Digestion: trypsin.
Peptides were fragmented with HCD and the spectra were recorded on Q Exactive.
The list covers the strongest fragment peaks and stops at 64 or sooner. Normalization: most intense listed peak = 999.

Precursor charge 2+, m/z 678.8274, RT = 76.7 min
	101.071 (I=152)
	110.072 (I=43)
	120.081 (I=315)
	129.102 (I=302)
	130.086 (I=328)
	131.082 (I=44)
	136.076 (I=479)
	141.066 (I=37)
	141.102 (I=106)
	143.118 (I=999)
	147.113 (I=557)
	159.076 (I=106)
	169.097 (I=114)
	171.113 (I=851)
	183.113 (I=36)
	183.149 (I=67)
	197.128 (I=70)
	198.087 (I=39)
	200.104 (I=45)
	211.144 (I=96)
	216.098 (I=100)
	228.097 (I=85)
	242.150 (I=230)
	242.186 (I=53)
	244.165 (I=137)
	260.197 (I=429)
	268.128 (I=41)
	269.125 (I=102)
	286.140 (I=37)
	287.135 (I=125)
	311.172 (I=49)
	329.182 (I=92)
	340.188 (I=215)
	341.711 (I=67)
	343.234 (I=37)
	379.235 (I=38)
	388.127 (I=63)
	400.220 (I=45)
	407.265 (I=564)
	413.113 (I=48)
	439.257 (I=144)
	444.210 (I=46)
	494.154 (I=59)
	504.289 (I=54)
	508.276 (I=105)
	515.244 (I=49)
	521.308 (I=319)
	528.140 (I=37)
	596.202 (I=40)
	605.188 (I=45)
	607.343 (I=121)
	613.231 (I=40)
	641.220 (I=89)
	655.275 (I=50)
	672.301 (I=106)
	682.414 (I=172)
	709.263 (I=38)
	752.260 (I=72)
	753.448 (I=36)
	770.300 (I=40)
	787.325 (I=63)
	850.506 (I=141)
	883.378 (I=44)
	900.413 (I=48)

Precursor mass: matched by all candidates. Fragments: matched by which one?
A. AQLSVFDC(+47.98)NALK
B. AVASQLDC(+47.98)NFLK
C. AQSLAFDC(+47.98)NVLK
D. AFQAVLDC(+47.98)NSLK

AVASQLDC(+47.98)NFLK, labeled B.

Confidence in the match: 90%
Interpreted peaks: [(101.071, "imm. Q"), (120.081, "imm. F"), (129.102, "y(1)-H2O"), (130.086, "y(1)-NH3"), (131.082, "int(AS-CO)"), (141.066, "int(AS-H2O)"), (143.118, "a(2)"), (147.113, "y(1)"), (159.076, "int(AS)"), (171.113, "b(2)"), (198.087, "int(SQ-H2O)"), (216.098, "int(SQ)"), (242.150, "b(3)"), (242.186, "y(2)-H2O"), (260.197, "y(2)"), (269.125, "int(ASQ-H2O)"), (287.135, "int(ASQ)"), (311.172, "b(4)-H2O"), (329.182, "b(4)"), (400.220, "int(ASQL)"), (407.265, "y(3)"), (413.113, "int(C(+47.98)NF)"), (444.210, "int(SQLD)"), (494.154, "int(LDC(+47.98)N)"), (521.308, "y(4)"), (528.140, "int(DC(+47.98)NF)"), (655.275, "y(5)-NH3"), (672.301, "y(5)"), (770.300, "y(6)-NH3"), (787.325, "y(6)"), (883.378, "y(7)-NH3"), (900.413, "y(7)")]